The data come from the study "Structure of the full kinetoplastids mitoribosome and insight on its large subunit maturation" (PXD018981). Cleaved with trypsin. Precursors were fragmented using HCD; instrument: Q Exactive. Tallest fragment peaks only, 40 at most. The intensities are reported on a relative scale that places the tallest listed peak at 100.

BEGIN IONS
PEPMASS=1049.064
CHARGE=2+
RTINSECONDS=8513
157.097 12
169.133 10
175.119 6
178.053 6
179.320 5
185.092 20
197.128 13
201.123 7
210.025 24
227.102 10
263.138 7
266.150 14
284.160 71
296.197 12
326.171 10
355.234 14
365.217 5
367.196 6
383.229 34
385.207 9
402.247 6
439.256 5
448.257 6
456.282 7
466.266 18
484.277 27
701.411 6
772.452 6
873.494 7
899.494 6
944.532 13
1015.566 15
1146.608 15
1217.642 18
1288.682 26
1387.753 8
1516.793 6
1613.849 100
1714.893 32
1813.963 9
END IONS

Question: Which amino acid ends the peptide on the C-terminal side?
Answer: Arginine, R.

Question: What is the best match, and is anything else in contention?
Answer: SPVVTPEVAAMAATAWLLNR - 99%

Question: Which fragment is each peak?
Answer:
157.097 → a2
169.133 → int(PV-28)
175.119 → y1
185.092 → b2
197.128 → int(PV)
201.123 → int(VT)
227.102 → int(PE)
266.150 → b3-18
284.160 → b3
296.197 → int(PVV)
326.171 → int(PEV)
355.234 → a4
365.217 → b4-18
383.229 → b4
402.247 → y3
456.282 → a5
466.266 → b5-18
484.277 → b5
701.411 → y5
772.452 → y6
873.494 → y7
944.532 → y8
1015.566 → y9
1146.608 → y10
1217.642 → y11
1288.682 → y12
1387.753 → y13
1516.793 → y14
1613.849 → y15
1714.893 → y16
1813.963 → y17

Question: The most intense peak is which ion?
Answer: That peak, m/z 1613.849, is y15: the last 15 residues (PEVAAMAATAWLLNR), charge 1+.